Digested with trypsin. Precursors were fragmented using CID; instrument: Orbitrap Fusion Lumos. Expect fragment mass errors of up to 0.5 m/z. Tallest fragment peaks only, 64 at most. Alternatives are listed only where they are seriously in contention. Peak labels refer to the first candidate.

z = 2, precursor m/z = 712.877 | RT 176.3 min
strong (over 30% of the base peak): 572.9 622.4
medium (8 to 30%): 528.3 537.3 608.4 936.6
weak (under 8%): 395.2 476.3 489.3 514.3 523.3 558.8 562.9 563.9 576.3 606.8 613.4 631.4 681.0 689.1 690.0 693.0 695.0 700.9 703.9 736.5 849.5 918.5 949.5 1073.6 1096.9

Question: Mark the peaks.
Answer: 489.3: y4; 576.3: y5 +S; 476.3: b2 +(tmt)-MD; 736.5: b4 +FI; 849.5: b5 +L; 936.6: b6 +S; 1073.6: b7 +H; 537.3: b7++; 572.9: b8++ +A; 622.4: b9++ +V; 918.5: b6-H2O; 528.3: b7-H2O++; 703.9: prec-H2O++

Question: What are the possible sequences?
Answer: (tmt)-MDFILSHAVY (99%)

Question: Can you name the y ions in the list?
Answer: y4 and y5.

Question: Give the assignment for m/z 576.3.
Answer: That's y5 at m/z 576.3, in other words the last 5 residues (SHAVY), charge 1+.